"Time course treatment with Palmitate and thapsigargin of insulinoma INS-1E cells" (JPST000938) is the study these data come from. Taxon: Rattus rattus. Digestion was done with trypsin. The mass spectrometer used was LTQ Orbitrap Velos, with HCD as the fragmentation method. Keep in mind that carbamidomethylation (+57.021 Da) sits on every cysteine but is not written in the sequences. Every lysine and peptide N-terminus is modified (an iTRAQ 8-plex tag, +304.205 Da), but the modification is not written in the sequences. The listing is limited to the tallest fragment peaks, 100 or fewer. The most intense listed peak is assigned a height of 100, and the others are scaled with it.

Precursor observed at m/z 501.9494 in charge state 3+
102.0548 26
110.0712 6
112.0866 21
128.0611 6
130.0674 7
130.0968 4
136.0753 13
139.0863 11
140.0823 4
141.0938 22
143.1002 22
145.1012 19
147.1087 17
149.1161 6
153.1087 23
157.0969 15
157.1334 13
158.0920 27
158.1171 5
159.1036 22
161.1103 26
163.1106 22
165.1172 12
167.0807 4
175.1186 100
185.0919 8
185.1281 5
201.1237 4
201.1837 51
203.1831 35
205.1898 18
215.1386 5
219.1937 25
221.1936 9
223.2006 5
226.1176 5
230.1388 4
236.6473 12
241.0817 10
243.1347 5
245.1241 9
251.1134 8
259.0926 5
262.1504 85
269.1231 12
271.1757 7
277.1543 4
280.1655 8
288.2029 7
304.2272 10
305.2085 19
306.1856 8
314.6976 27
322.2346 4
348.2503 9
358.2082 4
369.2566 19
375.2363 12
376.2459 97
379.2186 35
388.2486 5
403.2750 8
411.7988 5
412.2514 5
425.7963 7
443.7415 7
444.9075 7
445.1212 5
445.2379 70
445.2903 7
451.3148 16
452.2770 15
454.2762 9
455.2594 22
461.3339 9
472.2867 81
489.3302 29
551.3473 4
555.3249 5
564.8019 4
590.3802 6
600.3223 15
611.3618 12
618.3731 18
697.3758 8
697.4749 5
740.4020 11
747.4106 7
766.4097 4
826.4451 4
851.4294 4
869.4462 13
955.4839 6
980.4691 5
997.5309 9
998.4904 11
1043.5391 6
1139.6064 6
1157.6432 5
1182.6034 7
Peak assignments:
  175.1186 y1
  376.2459 b1
  472.2867 y4
  379.2186 y6 2+
  489.3302 b2
  314.6976 y5 2+
  158.0920 y1-NH3
  102.0548 immonium E
  455.2594 y4-NH3
  112.0866 immonium R-NH3
  305.2085 whole tag
  618.3731 b3
  869.4462 y7-NH3
  611.3618 y5-NH3
  375.2363 y3
  236.6473 y4 2+
  998.4904 y8-NH3
  740.4020 y6-NH3
  461.3339 a2
  454.2762 y4-H2O
  348.2503 a1
  306.1856 y5-NH3 2+
  288.2029 y2
  271.1757 y2-NH3
  443.7415 y7 2+
  747.4106 b4
  590.3802 a3
  564.8019 y9 2+
  358.2082 y3-NH3
Possible peptides:
#1 ALEEERPSLR [99%]
Mods: only the fixed ones
Formula: C57[13C]7H110N19[15N]O21
Theoretical neutral mass: 1502.8360 Da
Error: -6.4 ppm
Backbone bonds with an ion: 9 of 9
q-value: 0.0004
Measured neutral mass: 1502.826 Da
Order taken from the database: none